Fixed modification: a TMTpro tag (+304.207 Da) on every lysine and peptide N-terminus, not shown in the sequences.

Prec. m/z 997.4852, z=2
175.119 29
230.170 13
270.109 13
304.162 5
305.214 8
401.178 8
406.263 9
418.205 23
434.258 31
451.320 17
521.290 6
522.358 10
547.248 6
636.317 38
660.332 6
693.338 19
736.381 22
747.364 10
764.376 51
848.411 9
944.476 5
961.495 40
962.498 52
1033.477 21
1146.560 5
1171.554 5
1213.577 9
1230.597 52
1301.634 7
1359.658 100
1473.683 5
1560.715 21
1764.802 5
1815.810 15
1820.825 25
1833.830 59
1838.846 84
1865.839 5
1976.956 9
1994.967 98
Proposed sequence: ESDGAPGDLTSLENER (0.99)
Calculated mass: 1992.9561 Da
Explained intensity: 48%
Backbone bonds with an ion: 13 of 15
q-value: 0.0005
Protein match: Sorbin and SH3 domain-containing protein 1 (SORBS1, Q9BX66)
Taxon: Homo sapiens
Precursor neutral mass: 1992.956 Da
Peak labels:
175.119 29 y1
230.170 13 unassigned
270.109 13 int PGD
304.162 5 y2
305.214 8 cleaved tag
401.178 8 y3-NH3
406.263 9 a1
418.205 23 y3
434.258 31 b1
451.320 17 unassigned
521.290 6 b2
522.358 10 unassigned
547.248 6 y4
636.317 38 b3
660.332 6 y5
693.338 19 b4
736.381 22 a5
747.364 10 y6
764.376 51 b5
848.411 9 y7
944.476 5 y8-NH3
961.495 40 y8
962.498 52 unassigned
1033.477 21 b8
1146.560 5 b9
1171.554 5 unassigned
1213.577 9 y11-NH3
1230.597 52 y11
1301.634 7 y12
1359.658 100 unassigned
1473.683 5 y14
1560.715 21 y15
1764.802 5 unassigned
1815.810 15 unassigned
1820.825 25 unassigned
1833.830 59 unassigned
1838.846 84 unassigned
1865.839 5 unassigned
1976.956 9 unassigned
1994.967 98 unassigned

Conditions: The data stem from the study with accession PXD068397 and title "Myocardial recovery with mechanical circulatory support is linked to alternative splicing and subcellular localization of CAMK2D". The sample derives from Homo sapiens. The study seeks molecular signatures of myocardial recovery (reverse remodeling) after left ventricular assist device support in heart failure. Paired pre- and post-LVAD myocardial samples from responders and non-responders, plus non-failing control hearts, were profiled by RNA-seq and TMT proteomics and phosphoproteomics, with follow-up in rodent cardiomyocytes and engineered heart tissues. Digestion was done with trypsin. What were the spectra measured on? Q Exactive HF-X. Where isotope peaks gave a fragment's charge, it was converted to its singly charged m/z.